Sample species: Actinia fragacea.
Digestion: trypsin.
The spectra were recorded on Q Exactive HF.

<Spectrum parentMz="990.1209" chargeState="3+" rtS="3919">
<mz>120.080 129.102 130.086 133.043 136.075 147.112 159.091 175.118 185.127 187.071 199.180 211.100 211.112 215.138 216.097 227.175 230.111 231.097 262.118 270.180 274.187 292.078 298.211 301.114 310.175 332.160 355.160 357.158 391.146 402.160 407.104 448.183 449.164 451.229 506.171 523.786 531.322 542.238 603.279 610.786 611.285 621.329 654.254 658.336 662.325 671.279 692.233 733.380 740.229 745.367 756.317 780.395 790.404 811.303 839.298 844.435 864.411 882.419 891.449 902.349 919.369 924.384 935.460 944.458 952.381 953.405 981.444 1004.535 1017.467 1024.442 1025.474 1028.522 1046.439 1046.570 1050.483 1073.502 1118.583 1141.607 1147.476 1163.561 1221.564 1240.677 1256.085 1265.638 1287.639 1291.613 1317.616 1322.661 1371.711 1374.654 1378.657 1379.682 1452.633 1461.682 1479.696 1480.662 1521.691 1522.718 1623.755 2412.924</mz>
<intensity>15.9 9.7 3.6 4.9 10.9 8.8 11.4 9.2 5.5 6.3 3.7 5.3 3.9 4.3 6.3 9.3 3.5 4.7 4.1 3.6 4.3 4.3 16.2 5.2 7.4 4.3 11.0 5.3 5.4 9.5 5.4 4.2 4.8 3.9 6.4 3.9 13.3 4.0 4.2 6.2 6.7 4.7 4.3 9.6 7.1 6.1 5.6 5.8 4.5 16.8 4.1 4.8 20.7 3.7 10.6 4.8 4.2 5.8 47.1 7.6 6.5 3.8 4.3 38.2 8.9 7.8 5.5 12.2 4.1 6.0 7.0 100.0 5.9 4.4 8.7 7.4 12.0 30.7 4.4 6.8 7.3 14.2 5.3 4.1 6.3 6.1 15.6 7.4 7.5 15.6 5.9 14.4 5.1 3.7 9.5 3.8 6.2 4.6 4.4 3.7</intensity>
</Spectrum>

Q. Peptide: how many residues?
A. Its length is 29 residues.

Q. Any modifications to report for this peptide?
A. None.

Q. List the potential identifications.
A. ADNTPAADYPMQANEGGFNITGSDGSLVR
Match confidence: high
Lower-ranked matches: none found

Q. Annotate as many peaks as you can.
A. y9 = 891.45, y8 = 790.40, immonium F = 120.08, y14 = 1379.68, y5 = 531.32, y10 = 1004.54, y11 = 1118.58, int. PAAD = 355.16, immonium Y = 136.08, b4 = 402.16, y1 = 175.12, b9-NH3 = 902.35, y13 = 1322.66, y20++ = 1025.47, b9 = 919.37, b2 = 187.07, int. PMQANE = 671.28, y7 = 733.38, int. PMQ = 357.16, b3 = 301.11, b11 = 1147.48, y2 = 274.19, b8 = 756.32, int. GGF = 262.12, y12 = 1265.64, int. PMQAN = 542.24